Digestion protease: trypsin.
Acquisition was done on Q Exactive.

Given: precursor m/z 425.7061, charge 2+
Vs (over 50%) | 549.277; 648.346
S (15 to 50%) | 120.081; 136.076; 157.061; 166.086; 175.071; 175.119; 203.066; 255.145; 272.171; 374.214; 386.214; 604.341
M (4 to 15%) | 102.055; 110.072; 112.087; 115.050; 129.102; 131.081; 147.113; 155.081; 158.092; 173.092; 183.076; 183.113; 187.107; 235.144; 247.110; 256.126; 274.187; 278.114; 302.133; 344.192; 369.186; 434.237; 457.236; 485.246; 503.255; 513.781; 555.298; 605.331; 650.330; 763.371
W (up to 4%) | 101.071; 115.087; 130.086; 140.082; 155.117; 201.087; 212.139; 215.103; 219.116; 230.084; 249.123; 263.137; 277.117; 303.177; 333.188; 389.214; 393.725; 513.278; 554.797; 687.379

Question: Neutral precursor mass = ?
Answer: 849.398 Da; that is (m/z − 1.00728) times 2.

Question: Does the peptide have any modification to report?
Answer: No, none.

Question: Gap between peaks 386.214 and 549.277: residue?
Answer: The spacing of 163.063 matches tyrosine (Y), whose residue mass is 163.063.

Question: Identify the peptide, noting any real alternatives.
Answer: SDVYNPR (prob. 0.99)

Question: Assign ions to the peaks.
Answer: 549.277 = y4; 648.346 = y5; 203.066 = b2; 386.214 = y3; 175.119 = y1; 175.071 = a2; 272.171 = y2; 255.145 = y2-NH3; 136.076 = immonium Y; 187.107 = int(DV-CO); 763.371 = y6; 369.186 = y3-NH3; 235.144 = int(VY-CO); 302.133 = b3; 158.092 = y1-NH3; 112.087 = immonium R-NH3; 278.114 = int(YN); 263.137 = int(VY); 215.103 = int(DV)

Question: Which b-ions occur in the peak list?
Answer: b2 and b3.

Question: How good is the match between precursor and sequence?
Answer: The calculated m/z is 425.7063, so the error is -0.5 ppm.

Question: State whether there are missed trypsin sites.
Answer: There are none.

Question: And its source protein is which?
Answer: Legumin B-like (LOC104215715, A0A1U7VG63, Nicotiana sylvestris), residues 330 to 336 (not unique: other genes encoding it, 2).